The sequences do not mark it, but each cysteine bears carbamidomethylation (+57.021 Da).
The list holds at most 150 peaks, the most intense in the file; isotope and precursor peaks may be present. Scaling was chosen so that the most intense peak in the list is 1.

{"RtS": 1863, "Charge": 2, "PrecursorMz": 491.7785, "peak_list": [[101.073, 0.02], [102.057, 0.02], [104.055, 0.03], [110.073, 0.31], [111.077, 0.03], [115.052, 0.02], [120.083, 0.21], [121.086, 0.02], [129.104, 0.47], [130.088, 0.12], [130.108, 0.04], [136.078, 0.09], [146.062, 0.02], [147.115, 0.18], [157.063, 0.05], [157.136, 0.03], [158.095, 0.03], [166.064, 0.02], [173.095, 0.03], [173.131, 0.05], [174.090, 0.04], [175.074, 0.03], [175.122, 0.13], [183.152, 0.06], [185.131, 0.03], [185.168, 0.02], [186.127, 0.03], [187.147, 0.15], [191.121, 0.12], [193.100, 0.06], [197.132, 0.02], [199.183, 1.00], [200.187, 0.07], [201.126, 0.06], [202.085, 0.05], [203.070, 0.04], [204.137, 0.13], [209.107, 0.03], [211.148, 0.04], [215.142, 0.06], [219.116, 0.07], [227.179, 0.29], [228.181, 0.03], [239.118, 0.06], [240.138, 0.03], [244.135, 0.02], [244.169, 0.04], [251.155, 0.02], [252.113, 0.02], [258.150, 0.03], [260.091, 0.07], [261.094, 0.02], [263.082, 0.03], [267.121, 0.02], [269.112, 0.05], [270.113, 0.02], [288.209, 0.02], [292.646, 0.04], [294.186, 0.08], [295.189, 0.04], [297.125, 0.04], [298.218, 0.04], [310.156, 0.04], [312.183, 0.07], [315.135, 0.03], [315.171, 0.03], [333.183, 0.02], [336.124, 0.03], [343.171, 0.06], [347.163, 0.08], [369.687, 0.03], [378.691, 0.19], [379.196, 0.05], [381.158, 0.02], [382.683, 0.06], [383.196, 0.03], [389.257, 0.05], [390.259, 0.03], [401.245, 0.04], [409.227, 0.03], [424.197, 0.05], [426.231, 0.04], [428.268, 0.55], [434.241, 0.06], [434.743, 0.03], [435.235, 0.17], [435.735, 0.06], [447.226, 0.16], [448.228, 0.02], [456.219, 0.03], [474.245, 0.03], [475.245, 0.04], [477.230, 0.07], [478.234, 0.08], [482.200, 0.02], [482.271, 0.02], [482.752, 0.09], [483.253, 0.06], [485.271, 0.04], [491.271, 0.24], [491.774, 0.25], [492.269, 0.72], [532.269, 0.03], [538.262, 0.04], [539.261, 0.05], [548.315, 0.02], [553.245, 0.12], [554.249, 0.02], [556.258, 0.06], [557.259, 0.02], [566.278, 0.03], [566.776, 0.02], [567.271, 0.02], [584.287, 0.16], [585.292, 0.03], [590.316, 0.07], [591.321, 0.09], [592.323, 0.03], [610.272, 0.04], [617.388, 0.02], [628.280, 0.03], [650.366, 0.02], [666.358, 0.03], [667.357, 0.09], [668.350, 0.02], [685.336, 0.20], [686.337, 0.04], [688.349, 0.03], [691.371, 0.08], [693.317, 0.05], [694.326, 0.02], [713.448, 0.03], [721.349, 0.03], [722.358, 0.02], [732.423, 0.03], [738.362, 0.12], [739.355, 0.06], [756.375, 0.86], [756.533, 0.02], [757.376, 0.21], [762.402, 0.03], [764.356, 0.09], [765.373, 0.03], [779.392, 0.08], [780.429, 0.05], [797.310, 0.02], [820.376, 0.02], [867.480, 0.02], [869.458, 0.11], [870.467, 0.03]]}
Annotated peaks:
102.057: imm(E)
110.073: imm(H)
111.077: imm(H) 13C
129.104: y1-H2O
130.088: y1-NH3
130.108: y1-H2O 13C
147.115: y1
157.136: int(IA-CO)
173.095: int(AT)
185.131: int(IA)
186.127: y2-H2O
199.183: a2
200.187: a2 13C
204.137: y2
227.179: b2
228.181: b2 13C
239.118: int(TH)
252.113: int(HN)
292.646: y5 2+
298.218: b3
310.156: int(ATH)
315.171: y3-H2O
333.183: y3
343.171: y6 2+
369.687: y7-H2O 2+
378.691: y7 2+
379.196: y7 2+ 13C
381.158: int(HNE)
424.197: int(ATHN)
426.231: y8-H2O 2+
435.235: y8 2+
435.735: y8 2+ 13C
447.226: y4
448.228: y4 13C
491.774: precursor 2+
566.278: y5-H2O
584.287: y5
585.292: y5 13C
650.366: b6
685.336: y6
686.337: y6 13C
738.362: y7-H2O
756.375: y7
757.376: y7 13C
869.458: y8
870.467: y8 13C
Rank 1: LIATHNEGK
Confidence in the match: 99%
PTMs: none | Precursor mass error: +18.4 ppm | Share of listed intensity explained: 50% | Bond coverage: 8 of 8 | Precursor neutral mass: 981.542 Da

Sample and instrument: Sample conditions: material: bacterial cells; medium: meat simulation medium; time: exponential growth phase. The proteins underwent trypsin digestion. Which instrument and fragmentation? Q Exactive HF-X and HCD.